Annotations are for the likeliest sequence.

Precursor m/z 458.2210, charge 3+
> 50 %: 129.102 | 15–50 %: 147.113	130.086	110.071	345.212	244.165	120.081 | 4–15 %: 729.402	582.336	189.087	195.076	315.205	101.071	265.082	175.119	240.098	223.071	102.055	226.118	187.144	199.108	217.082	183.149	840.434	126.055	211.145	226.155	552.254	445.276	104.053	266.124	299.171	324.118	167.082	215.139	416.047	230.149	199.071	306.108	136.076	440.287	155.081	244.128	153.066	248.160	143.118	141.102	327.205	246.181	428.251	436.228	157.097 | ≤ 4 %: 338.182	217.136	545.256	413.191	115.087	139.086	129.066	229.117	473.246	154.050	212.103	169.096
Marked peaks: 129.102: y1-H2O, 147.113: y1, 130.086: y1-NH3, 110.071: imm(H), 120.081: imm(F), 729.402: y6, 582.336: y5, 195.076: b2-NH3, 101.071: imm(Q), 102.055: imm(E), 840.434: y7-H2O, 445.276: y4, 299.171: int(QAV), 246.181: y2, 428.251: y4-NH3, 436.228: int(HQAV), 413.191: int(FHQ), 473.246: y8++, 212.103: b2
Assignment: NPSESEFHQAVK - very high
Formula: C59H89N17O21
Monoisotopic mass: 1371.6419 Da
Precursor mass error: -0.5 ppm
Taxon: Priestia megaterium
Measured neutral mass: 1371.641 Da

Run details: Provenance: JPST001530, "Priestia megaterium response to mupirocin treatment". The sample was sourced from Priestia megaterium NBRC 15308 = ATCC 14581. Conditions of this sample: strain: NBRC 15308 (ATCC 14581). Peptides were produced with trypsin as the protease. The data come from Q Exactive.